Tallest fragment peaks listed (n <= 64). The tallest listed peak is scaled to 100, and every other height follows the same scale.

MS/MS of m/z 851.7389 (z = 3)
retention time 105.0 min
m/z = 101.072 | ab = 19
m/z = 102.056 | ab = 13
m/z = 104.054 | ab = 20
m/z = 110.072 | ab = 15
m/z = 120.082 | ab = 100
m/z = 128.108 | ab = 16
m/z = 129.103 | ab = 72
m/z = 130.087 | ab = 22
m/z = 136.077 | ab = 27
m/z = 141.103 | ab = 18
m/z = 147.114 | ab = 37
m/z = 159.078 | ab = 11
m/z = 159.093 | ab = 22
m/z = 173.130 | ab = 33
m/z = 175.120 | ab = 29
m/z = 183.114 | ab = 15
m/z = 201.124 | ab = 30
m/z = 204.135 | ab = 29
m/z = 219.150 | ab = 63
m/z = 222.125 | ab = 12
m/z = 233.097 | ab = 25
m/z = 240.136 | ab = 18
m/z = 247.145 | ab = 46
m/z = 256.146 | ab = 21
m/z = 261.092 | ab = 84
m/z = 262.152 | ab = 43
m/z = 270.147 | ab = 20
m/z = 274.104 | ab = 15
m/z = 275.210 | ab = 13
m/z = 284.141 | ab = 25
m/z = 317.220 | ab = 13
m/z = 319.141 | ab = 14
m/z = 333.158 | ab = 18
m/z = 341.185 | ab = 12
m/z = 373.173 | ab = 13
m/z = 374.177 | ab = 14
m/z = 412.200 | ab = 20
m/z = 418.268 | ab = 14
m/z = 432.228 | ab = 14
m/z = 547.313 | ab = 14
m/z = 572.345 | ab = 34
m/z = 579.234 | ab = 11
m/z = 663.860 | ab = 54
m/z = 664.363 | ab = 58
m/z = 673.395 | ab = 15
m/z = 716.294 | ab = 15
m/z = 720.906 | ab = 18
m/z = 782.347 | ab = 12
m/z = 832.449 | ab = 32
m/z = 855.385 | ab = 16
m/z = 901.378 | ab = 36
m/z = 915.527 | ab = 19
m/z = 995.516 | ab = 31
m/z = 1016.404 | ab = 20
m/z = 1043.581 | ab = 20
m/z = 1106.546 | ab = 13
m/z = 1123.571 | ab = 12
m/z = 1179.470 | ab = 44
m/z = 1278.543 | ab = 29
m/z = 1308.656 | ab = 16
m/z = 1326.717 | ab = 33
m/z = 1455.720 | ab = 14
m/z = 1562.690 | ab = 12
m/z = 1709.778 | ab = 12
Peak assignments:
| m/z | ion |
|---|---|
| 120.082 | imm. F |
| 1179.470 | y10 |
| 262.152 | y2 |
| 901.378 | y8 |
| 173.130 | a2 |
| 201.124 | b2 |
| 175.120 | y1 |
| 1278.543 | y11 |
| 136.077 | imm. Y |
| 1016.404 | y9 |
| 270.147 | b3-H2O |
| 101.072 | imm. Q |
| 855.385 | y15++ |
| 183.114 | b2-H2O |
| 274.104 | internal SAD |
| 716.294 | y6 |
| 110.072 | imm. H |
| 432.228 | internal IFGN |
| 319.141 | internal FGN |
| 373.173 | internal DTGV |
| 1562.690 | y14 |
| 341.185 | b4-H2O |
| 1709.778 | y15 |
| 579.234 | y5 |
Assignment: VTSADTGVIFGNIVYDGQHSDDSR
Posterior probability: 0.90
Other possibilities: none
Mods: none | Chemical formula: C108H165N31O41 | Calculated mass: 2552.1779 Da | Intensity explained: 36% | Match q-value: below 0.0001 | Protein match: Coatomer subunit beta (SEC26, Q5A6M6) | Location: 789-812 | Taxon: Candida albicans | Stretches of unproven order: V1-T2, S3-I9, G11-I13, G17-Q18, S20-D22
Likely co-fragmented peptide: MELPWQELTPAEKK [z=2] - y1 147.114, b2 261.092, y2 275.210, b3 374.177, y5 572.345, y6 673.395, y9 1043.581, y11 1326.717

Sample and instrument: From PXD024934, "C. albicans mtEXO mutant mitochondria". The sample under study is from Candida albicans. Sample details: material: isolated mitochondria; extract: FASP trypsin digest. The proteins were cleaved with trypsin. The measurements used LTQ Orbitrap Elite as the mass spectrometer and HCD for fragmentation.